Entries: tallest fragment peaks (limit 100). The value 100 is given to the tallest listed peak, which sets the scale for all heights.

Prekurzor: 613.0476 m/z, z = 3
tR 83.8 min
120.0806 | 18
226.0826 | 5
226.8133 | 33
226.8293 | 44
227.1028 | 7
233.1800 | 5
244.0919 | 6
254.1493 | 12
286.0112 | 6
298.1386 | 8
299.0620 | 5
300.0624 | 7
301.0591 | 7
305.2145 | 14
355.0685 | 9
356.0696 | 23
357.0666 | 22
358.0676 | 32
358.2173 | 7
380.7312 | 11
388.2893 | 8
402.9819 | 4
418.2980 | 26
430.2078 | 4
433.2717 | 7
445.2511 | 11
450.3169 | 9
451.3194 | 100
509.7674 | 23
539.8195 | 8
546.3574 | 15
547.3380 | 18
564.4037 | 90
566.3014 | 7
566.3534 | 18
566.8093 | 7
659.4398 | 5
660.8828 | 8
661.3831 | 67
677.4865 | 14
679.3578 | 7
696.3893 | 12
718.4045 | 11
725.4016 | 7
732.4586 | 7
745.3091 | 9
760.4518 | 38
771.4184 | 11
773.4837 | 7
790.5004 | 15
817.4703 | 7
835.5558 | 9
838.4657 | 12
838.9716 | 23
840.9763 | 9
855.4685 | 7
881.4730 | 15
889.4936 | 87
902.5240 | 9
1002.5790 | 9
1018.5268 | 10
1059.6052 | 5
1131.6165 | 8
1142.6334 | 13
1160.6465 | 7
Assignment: [TMTpro]-LENVEIGTILK[TMTpro] [firm]
Monoisotopic mass: 1836.1217 Da | Mass error: -0.4 ppm | Bonds covered: 10 of 10 | Observed mass: 1836.121 Da | Order not fixed by the main ion series: none
Annotated peaks: 451.3194: y1, 564.4037: y2, 889.4936: b5, 661.3831: b3, 760.4518: b4, 418.2980: b1, 547.3380: b2, 677.4865: y3, 305.2145: cleaved tag, 1142.6334: b8-18, 1002.5790: b6, 835.5558: y5, 1160.6465: b8, 732.4586: a4, 244.0919: int(EN), 226.0826: int(EN-18), 1059.6052: b7

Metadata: Protein cleavage by trypsin. Note that the instrument was Orbitrap Fusion Lumos.